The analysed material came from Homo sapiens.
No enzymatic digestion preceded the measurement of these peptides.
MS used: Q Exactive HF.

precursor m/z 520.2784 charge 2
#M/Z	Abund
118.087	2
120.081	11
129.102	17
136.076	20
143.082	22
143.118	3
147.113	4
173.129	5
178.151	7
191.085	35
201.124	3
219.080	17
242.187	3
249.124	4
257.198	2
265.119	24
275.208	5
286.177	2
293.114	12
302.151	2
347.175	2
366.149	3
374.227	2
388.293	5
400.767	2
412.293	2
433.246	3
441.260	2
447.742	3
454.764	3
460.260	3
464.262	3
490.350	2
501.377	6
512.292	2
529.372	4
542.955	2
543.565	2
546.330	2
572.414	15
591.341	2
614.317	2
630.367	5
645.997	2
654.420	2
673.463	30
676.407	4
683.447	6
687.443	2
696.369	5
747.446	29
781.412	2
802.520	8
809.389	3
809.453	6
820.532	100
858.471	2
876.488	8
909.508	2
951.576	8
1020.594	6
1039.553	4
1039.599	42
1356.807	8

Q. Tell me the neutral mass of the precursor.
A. 1038.542 Da; that is (m/z − 1.00728) times 2.

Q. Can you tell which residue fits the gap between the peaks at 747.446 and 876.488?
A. Peak-to-peak difference 129.042; matches glutamate (E), residue mass 129.043.

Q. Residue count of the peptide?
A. Number of residues: 9.

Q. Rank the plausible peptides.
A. YEAM[Oxidation]KIGLV, 99%

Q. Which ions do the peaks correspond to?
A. 118.087 y1, 529.372 y5, 676.407 y6, 747.446 y7, 374.227 y7^2, 876.488 y8, 293.114 b2, 809.389 b7, 683.447 y7-64, 858.471 y8-18, 265.119 a2, 1039.553 p, 136.076 immonium Y
Likely co-fragmented peptide: SMFTAILKK (2+, m/z 519.80): 147.113 y1, 219.080 b2, 275.208 y2, 366.149 b3, 388.293 y3, 501.377 y4, 572.414 y5, 673.463 y6, 820.532 y7, 951.576 y8